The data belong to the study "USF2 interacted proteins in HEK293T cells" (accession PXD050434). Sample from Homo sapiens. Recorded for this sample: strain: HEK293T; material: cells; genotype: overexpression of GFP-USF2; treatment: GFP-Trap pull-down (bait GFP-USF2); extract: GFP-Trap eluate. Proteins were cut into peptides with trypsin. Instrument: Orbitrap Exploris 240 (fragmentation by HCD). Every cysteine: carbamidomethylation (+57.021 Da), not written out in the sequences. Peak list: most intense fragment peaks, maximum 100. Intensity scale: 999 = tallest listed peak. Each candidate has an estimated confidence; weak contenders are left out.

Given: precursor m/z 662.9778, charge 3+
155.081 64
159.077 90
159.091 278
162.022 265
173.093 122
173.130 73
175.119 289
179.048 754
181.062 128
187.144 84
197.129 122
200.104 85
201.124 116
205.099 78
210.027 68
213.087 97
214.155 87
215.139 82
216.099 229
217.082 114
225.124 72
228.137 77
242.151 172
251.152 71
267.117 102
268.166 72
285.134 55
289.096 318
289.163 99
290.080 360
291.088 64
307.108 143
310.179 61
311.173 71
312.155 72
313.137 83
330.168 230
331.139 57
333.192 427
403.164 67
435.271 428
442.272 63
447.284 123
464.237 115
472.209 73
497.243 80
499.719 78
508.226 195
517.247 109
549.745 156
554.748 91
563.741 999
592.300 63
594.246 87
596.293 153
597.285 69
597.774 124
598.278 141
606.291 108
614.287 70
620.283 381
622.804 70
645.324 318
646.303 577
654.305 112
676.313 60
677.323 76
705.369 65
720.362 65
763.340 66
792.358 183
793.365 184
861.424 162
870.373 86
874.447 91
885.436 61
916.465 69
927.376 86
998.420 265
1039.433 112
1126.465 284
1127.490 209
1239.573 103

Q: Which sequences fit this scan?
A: {"MTSHHFEGAQILSQLQC": "99%"}

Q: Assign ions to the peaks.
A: 179.048 is y1; 307.108 is y2; 594.246 is b5; 870.373 is b7; 927.376 is b8; 998.420 is b9; 499.719 is b9^2+; 1126.465 is b10; 563.741 is b10^2+; 1239.573 is b11; 620.283 is b11^2+; 289.096 is y2-18; 290.080 is y2-17; 403.164 is y3-17; 205.099 is a2

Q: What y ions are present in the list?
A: y1 and y2.